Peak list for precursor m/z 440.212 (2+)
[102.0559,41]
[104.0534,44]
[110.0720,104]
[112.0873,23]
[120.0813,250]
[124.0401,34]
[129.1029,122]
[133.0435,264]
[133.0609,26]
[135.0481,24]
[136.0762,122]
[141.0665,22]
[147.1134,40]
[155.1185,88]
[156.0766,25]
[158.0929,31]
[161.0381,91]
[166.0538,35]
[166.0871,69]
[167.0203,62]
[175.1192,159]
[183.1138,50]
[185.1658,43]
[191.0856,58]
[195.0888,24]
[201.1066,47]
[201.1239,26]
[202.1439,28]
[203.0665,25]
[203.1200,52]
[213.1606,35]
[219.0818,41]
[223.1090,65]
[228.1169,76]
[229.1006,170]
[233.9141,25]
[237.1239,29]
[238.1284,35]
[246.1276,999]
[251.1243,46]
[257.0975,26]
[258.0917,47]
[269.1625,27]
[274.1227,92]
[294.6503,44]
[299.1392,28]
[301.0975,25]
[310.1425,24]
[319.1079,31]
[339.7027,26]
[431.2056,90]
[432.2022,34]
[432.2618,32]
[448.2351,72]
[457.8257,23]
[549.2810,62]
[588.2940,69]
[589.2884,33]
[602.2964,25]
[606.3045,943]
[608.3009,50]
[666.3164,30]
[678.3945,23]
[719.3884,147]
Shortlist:
1. C[Carbamidomethyl]LGTC[Carbamidomethyl]IR	secure
Backbone bonds with an ion: 5 of 6; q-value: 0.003; Source protein: Uncharacterized protein (AXG93_3233s1040, A0A176WDM8); Residues: 155-161; Species: Marchantia polymorpha; Precursor neutral mass: 878.409 Da
What each peak is: 112.0873 (R-NH3 immonium); 133.0435 (a1); 158.0929 (y1-NH3); 175.1192 (y1); 246.1276 (a2); 274.1227 (b2); 294.6503 (y5-H2O++); 301.0975 (internal-GTC[Carbamidomethyl]-H2O); 319.1079 (internal-GTC[Carbamidomethyl]); 431.2056 (parent-H2O++); 448.2351 (y3); 549.2810 (y4); 588.2940 (y5-H2O); 606.3045 (y5); 719.3884 (y6)

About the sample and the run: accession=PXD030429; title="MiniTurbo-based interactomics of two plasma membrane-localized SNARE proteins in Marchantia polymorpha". The sample is from Marchantia polymorpha. Digestion enzyme: trypsin. How were the spectra acquired? On Q Exactive, using HCD.